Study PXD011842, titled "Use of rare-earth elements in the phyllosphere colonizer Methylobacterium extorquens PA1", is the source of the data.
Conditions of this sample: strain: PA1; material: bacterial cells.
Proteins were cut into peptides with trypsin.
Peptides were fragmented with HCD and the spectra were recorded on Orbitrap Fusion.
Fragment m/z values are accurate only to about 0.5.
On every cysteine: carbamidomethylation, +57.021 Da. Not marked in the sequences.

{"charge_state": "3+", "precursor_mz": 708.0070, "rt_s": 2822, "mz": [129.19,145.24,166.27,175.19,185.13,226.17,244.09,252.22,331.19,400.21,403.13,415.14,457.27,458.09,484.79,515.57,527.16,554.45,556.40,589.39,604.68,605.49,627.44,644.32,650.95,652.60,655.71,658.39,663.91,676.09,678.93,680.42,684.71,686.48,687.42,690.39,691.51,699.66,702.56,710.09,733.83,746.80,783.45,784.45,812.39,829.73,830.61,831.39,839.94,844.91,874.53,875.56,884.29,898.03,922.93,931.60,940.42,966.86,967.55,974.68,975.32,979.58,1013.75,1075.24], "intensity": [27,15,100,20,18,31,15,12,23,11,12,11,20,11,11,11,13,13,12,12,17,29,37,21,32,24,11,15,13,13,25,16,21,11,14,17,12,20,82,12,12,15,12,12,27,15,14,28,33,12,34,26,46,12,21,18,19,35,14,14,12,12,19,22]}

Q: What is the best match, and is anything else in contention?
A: ATALAEFDRQWSGGEGDRR
Match confidence: 0.99

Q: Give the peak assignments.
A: 166.27 y2(2+); 175.19 y1; 226.17 b3-H2O; 244.09 b3; 252.22 y4(2+); 331.19 y2; 627.44 y16(3+); 650.95 y17(3+); 652.60 y11(2+); 710.09 y12(2+); 783.45 y13(2+); 874.53 y15-H2O(2+); 940.42 y16(2+); 974.68 b18(2+); 975.32 y17(2+) or b9

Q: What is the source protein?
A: Carbamoyl phosphate synthase large chain (carB, A0AAX3WIG1), residues 180 to 198.

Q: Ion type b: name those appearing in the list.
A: b3 and b18.

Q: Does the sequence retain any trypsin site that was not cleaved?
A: 2 in total, after R9 and R18.